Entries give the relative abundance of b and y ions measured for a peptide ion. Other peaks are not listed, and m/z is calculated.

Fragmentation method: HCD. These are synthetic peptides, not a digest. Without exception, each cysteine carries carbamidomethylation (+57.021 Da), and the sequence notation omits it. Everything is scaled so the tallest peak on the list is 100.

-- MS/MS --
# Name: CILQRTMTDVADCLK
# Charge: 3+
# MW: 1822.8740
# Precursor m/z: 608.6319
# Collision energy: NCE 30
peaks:
m=775.887 h=100 "y13++"
m=274.122 h=23 "b2"
m=719.345 h=21 "y12++"
m=606.292 h=20 "y5"
m=705.360 h=13 "y6"
m=921.435 h=12 "y8"
m=420.228 h=11 "y3"
m=147.113 h=10 "y1"
m=820.387 h=10 "y7"
m=655.316 h=9 "y11++"
m=832.429 h=9 "y14++"
m=535.254 h=8 "y4"
m=386.710 h=6 "b6++"
m=387.206 h=6 "b3"
m=560.268 h=6 "b9++"
m=260.197 h=4 "y2"
m=772.413 h=4 "b6"
m=903.454 h=4 "b7"
m=336.187 h=3 "b5++"
m=1119.529 h=3 "b9"
m=1052.475 h=2 "y9"
m=1153.523 h=2 "y10"

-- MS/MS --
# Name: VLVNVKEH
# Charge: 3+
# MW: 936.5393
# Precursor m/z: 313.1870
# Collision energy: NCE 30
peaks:
m=626.326 h=100 "y5"
m=156.077 h=87 "y1"
m=413.214 h=74 "y3"
m=285.119 h=49 "y2"
m=512.283 h=45 "y4"
m=213.160 h=36 "b2"
m=313.666 h=30 "y5++"
m=363.201 h=29 "y6++"
m=725.394 h=19 "y6"
m=419.743 h=3 "y7++"
m=256.645 h=2 "y4++"

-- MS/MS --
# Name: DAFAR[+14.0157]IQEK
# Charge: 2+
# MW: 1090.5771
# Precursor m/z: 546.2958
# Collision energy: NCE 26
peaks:
m=488.782 h=100 "y8++"
m=453.264 h=47 "y7++"
m=945.479 h=43 "b8"
m=816.436 h=40 "b7"
m=147.113 h=29 "y1"
m=276.155 h=22 "y2"
m=758.452 h=22 "y6"
m=905.520 h=19 "y7"
m=187.071 h=16 "b2"
m=688.378 h=13 "b6"
m=334.140 h=10 "b3"
m=575.294 h=10 "b5"
m=687.415 h=8 "y5"
m=517.298 h=7 "y4"
m=404.214 h=5 "y3"
m=473.243 h=5 "b8++"
m=379.730 h=3 "y6++"
m=405.177 h=3 "b4"
m=408.722 h=3 "b7++"

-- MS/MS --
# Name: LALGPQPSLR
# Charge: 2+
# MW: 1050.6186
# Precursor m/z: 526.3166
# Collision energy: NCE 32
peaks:
m=754.421 h=100 "y7"
m=472.288 h=70 "y4"
m=697.399 h=57 "y6"
m=349.203 h=53 "y6++"
m=185.128 h=47 "b2"
m=867.505 h=36 "y8"
m=377.714 h=20 "y7++"
m=434.256 h=12 "y8++"
m=938.542 h=11 "y9"
m=600.346 h=8 "y5"
m=175.119 h=5 "y1"
m=298.213 h=4 "b3"
m=355.234 h=4 "b4"
m=288.203 h=2 "y2"
m=375.235 h=2 "y3"
m=469.775 h=1 "y9++"

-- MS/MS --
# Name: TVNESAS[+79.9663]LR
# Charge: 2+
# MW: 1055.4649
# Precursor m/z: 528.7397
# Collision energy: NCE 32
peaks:
m=201.123 h=100 "b2"
m=856.356 h=100 "y7"
m=175.119 h=58 "y1"
m=613.271 h=41 "y5"
m=288.203 h=36 "y2"
m=315.166 h=21 "b3"
m=742.313 h=21 "y6"
m=455.201 h=9 "y3"
m=444.209 h=7 "b4"
m=526.238 h=7 "y4"

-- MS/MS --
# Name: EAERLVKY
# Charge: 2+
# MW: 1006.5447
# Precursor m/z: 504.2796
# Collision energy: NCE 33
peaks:
m=698.383 h=100 "b6"
m=310.176 h=53 "y2"
m=182.081 h=48 "y1"
m=826.478 h=46 "b7"
m=599.315 h=39 "b5"
m=486.231 h=21 "b4"
m=413.743 h=19 "b7++"
m=807.472 h=13 "y6"
m=878.509 h=8 "y7"
m=439.758 h=7 "y7++"
m=201.087 h=6 "b2"
m=678.430 h=6 "y5"
m=300.161 h=3 "b5++"
m=409.245 h=3 "y3"
m=339.719 h=2 "y5++"
m=404.240 h=1 "y6++"

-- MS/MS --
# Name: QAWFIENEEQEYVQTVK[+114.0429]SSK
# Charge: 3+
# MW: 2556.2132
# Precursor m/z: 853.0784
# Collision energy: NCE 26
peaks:
m=891.489 h=100 "y7"
m=763.431 h=73 "y6"
m=990.558 h=69 "y8"
m=1153.621 h=52 "y9"
m=1012.992 h=48 "y16++"
m=956.450 h=44 "y15++"
m=1179.566 h=43 "y18++"
m=321.177 h=40 "y3"
m=1086.526 h=40 "y17++"
m=386.182 h=37 "b3"
m=563.315 h=33 "y4"
m=200.103 h=29 "b2"
m=1282.664 h=29 "y10"
m=662.383 h=28 "y5"
m=775.377 h=19 "b6"
m=891.929 h=17 "y14++"
m=533.251 h=16 "b4"
m=834.907 h=16 "y13++"
m=1018.463 h=16 "b8"
m=1410.722 h=16 "y11"
m=1539.765 h=16 "y12"
m=646.335 h=14 "b5"
m=577.314 h=12 "y9++"
m=234.145 h=11 "y2"
m=147.113 h=10 "y1"

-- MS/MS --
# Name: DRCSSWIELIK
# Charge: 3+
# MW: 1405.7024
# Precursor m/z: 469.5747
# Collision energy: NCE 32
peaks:
m=606.230 h=100 "b5"
m=615.408 h=93 "y5"
m=502.324 h=85 "y4"
m=792.309 h=66 "b6"
m=147.113 h=46 "y1"
m=260.197 h=41 "y2"
m=519.198 h=33 "b4"
m=801.487 h=33 "y6"
m=373.281 h=31 "y3"
m=432.166 h=18 "b3"
m=272.135 h=8 "b2"
m=1034.436 h=7 "b8"
m=308.207 h=6 "y5++"
m=905.393 h=3 "b7"
m=888.519 h=2 "y7"

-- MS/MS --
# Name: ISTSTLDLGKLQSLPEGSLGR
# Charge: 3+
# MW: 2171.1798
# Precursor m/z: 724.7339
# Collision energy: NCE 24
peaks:
m=715.373 h=100 "y7"
m=358.190 h=44 "y7++"
m=785.433 h=25 "y15++"
m=986.539 h=22 "y19++"
m=841.975 h=19 "y16++"
m=842.462 h=17 "b16++"
m=1030.055 h=17 "y20++"
m=936.015 h=16 "y18++"
m=892.499 h=15 "y17++"
m=671.378 h=14 "y13++"
m=201.123 h=12 "b2"
m=727.920 h=11 "y14++"
m=915.489 h=10 "y9"
m=672.872 h=9 "b13++"
m=489.278 h=6 "y5"
m=718.362 h=6 "b7"
m=629.356 h=5 "b12++"
m=729.414 h=5 "b14++"
m=618.321 h=4 "y6"
m=828.457 h=4 "y8"
m=1457.821 h=4 "b14"
m=414.732 h=3 "y8++"
m=490.251 h=3 "b5"
m=603.335 h=3 "b6"
m=831.446 h=3 "b8"
m=1043.548 h=3 "y10"
m=1344.737 h=3 "b13"
m=389.203 h=2 "b4"
m=642.867 h=2 "y12++"
m=1016.562 h=2 "b10"
m=1129.646 h=2 "b11"
m=1156.632 h=2 "y11"
m=1257.705 h=2 "b12"
m=302.171 h=1 "b3"

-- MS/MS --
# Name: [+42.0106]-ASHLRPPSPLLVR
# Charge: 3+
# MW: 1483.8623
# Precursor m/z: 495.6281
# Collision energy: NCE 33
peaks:
m=574.369 h=100 "y10++"
m=642.899 h=38 "y11++"
m=686.415 h=36 "y12++"
m=517.827 h=35 "y9++"
m=175.119 h=28 "y1"
m=878.546 h=27 "y8"
m=597.408 h=26 "y5"
m=338.146 h=16 "b3"
m=299.208 h=15 "y5++"
m=439.777 h=11 "y8++"
m=607.331 h=11 "b5"
m=500.355 h=9 "y4"
m=781.493 h=9 "y7"
m=304.169 h=8 "b5++"
m=352.696 h=8 "b6++"
m=549.806 h=8 "b10++"
m=387.271 h=7 "y3"
m=444.738 h=6 "b8++"
m=451.230 h=6 "b4"
m=684.440 h=6 "y6"
m=274.187 h=4 "y2"
m=201.087 h=3 "b2"
m=493.264 h=3 "b9++"
m=606.348 h=3 "b11++"
m=888.469 h=3 "b8"